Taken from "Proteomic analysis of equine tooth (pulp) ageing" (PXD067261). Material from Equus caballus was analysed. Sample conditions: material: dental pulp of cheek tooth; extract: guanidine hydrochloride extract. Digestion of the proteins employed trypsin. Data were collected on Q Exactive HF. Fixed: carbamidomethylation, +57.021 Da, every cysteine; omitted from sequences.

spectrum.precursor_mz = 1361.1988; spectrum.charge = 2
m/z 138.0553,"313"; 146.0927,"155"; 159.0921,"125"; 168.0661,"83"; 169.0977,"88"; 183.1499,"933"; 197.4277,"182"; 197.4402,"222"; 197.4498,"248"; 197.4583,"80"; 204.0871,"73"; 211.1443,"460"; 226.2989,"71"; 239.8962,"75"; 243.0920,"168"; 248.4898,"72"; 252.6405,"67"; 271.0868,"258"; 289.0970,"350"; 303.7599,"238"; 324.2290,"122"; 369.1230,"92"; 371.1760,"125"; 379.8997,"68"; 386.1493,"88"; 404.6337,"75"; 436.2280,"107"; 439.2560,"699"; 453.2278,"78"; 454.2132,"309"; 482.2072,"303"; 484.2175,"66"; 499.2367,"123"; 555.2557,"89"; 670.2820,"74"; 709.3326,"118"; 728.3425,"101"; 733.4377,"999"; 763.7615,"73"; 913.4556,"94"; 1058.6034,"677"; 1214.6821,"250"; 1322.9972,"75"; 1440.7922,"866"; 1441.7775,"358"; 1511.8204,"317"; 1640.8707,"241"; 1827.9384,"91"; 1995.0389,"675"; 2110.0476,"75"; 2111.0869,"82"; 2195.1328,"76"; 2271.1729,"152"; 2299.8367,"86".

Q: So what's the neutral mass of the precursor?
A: 2720.383 Da, obtained as 2 × (m/z − 1.00728).

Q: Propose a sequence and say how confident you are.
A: QCPIIDPAWEAPEGVPIDAIIFGGR 99%

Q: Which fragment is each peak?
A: 159.0921 [immonium W], 169.0977 [internal PA], 183.1499 [internal PI-CO], 211.1443 [internal PI], 271.0868 [b2-H2O+], 289.0970 [b2+], 324.2290 [internal PII], 369.1230 [b3-NH3+], 371.1760 [internal CPI], 386.1493 [b3+], 436.2280 [y4+], 439.2560 [internal PIID], 482.2072 [b4-NH3+], 484.2175 [internal PAWE], 499.2367 [b4+], 555.2557 [internal PAWEA], 709.3326 [b6-H2O+], 733.4377 [y7+], 1058.6034 [y10+], 1214.6821 [y12+], 1440.7922 [y14+], 1511.8204 [y15+], 1640.8707 [y16+], 1995.0389 [y19+], 2110.0476 [y20+]

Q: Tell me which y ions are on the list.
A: y4, y7, y10, y12, y14, y15, y16, y19 and y20.